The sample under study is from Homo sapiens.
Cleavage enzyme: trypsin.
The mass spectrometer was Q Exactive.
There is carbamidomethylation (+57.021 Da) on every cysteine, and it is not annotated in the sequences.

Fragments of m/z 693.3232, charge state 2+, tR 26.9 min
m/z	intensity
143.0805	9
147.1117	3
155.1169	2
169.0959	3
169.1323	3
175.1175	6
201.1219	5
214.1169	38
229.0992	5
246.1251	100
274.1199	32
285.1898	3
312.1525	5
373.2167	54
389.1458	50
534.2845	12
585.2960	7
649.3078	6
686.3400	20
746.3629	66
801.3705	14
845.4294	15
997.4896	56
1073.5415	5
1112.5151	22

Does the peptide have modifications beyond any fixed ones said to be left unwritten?
Yes, deamidation on N9.

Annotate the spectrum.
175.1175 y1; 373.2167 y3; 585.2960 y5; 686.3400 y6; 801.3705 y7; 997.4896 y9; 1112.5151 y10; 274.1199 b2; 389.1458 b3; 246.1251 a2; 312.1525 int. DPV

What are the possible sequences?
#1 CLDPVDTPN[+0.9840]PTR: 0.98